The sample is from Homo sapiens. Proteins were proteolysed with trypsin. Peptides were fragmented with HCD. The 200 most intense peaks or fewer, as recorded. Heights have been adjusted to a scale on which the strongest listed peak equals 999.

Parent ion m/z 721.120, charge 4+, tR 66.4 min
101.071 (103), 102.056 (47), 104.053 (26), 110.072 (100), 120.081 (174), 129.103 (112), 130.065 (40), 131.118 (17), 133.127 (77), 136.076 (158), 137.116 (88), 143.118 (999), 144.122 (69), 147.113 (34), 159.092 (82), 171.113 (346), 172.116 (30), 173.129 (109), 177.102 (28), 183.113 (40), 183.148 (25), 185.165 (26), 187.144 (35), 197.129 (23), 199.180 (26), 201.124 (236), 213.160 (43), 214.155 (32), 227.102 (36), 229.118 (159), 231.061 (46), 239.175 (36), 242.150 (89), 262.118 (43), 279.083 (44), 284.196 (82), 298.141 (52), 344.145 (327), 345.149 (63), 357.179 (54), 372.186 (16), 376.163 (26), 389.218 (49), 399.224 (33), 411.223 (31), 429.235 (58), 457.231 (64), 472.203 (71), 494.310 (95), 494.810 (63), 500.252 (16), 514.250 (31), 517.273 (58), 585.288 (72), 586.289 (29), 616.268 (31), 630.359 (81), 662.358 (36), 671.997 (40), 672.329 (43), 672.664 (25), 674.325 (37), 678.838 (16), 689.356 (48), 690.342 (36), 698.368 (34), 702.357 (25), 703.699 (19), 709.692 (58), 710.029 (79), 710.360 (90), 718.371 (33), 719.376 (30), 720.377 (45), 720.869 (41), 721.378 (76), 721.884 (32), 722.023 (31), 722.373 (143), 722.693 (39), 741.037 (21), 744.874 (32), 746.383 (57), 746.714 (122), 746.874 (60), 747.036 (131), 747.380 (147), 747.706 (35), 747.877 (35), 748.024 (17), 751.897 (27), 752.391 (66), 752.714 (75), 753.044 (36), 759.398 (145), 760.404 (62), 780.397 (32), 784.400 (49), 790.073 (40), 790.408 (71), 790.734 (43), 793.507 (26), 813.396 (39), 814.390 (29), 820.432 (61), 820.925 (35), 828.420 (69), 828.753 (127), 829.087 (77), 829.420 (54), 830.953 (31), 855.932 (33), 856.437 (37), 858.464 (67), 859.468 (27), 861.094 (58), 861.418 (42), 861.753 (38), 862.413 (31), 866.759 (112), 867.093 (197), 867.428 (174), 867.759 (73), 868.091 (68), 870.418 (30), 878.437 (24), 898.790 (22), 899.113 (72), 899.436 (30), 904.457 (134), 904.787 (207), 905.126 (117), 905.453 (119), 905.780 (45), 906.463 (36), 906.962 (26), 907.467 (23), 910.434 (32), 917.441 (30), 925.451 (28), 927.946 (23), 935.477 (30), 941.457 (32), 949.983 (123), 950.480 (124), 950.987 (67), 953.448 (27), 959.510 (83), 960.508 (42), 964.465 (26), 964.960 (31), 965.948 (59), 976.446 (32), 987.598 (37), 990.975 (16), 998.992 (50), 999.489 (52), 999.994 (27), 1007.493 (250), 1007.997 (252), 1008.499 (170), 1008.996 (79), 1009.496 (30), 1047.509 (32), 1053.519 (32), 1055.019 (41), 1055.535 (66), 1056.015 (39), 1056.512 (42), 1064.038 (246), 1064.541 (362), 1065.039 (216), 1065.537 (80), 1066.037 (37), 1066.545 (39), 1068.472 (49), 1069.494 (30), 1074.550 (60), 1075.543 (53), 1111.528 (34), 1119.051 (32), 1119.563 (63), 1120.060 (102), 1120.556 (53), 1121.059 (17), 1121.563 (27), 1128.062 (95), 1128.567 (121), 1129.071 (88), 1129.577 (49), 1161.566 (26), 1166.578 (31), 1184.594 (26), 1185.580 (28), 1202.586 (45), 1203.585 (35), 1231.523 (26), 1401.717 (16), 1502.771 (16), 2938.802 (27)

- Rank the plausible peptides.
  GILDDLQLDSTAHTAKQDTVELQNQK [0.99]

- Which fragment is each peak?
  101.071 (immonium Q), 102.056 (immonium E), 110.072 (immonium H), 129.103 (y1-H2O), 143.118 (a2), 144.122 (a2 13C), 147.113 (y1), 171.113 (b2), 172.116 (b2 13C), 173.129 (int TV-CO), 183.113 (int TV-H2O), 201.124 (int TV), 214.155 (int LQ-CO), 229.118 (int LD), 231.061 (int DD), 242.150 (int LQ), 284.196 (b3), 344.145 (int LDD), 345.149 (int LDD 13C), 357.179 (int DLQ), 372.186 (y3-NH3), 389.218 (y3), 399.224 (b4), 457.231 (int ILDD), 472.203 (int DDLQ), 500.252 (y4-NH3), 514.250 (b5), 517.273 (y4), 630.359 (y5), 671.997 (y18^3), 672.329 (y18^3 13C), 672.664 (y18^3 13C2), 690.342 (b13^2), 709.692 (y19^3), 710.029 (y19^3 13C), 710.360 (y19^3 13C2), 751.897 (y13^2), 752.391 (y20^3), 759.398 (y6), 760.404 (y6 13C), 790.073 (y21^3), 790.408 (y21^3 13C), 820.432 (y14^2), 828.420 (y22^3), 828.753 (y22^3 13C), 829.087 (y22^3 13C2), 829.420 (y22^3 13C3), 855.932 (y15^2), 856.437 (y15^2 13C), 858.464 (y7), 859.468 (y7 13C), 866.759 (y23^3), 867.093 (y23^3 13C), 867.428 (y23^3 13C2), 867.759 (y23^3 13C3), 904.457 (b17^2), 941.457 (y17-NH3^2), 949.983 (y17^2), 950.480 (y17^2 13C), 950.987 (y17^2 13C2), 953.448 (b18-NH3^2), 959.510 (y8), 960.508 (y8 13C), 998.992 (y18-NH3^2), 999.489 (y18-NH3^2 13C), 999.994 (y18-NH3^2 13C2), 1007.493 (y18^2), 1007.997 (y18^2 13C), 1008.499 (y18^2 13C2), 1008.996 (y18^2 13C3), 1053.519 (b10-NH3), 1055.019 (y19-H2O^2), 1055.535 (y19-NH3^2), 1064.038 (y19^2), 1064.541 (y19^2 13C), 1065.039 (y19^2 13C2), 1065.537 (y19^2 13C3), 1074.550 (y9), 1119.051 (y20-H2O^2), 1119.563 (y20-NH3^2), 1120.060 (y20-NH3^2 13C), 1120.556 (y20-NH3^2 13C2), 1121.059 (y20-NH3^2 13C3), 1128.062 (y20^2), 1128.567 (y20^2 13C), 1129.071 (y20^2 13C2), 1129.577 (y20^2 13C3), 1184.594 (y21^2), 1185.580 (y10-NH3), 1202.586 (y10), 1203.585 (y10 13C), 1401.717 (y12), 1502.771 (y13)

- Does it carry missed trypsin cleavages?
  Missed sites: 1, after K16.

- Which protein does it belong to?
  Centrosome-associated protein 350 (CEP350, Q5VT06), residues 530 to 555.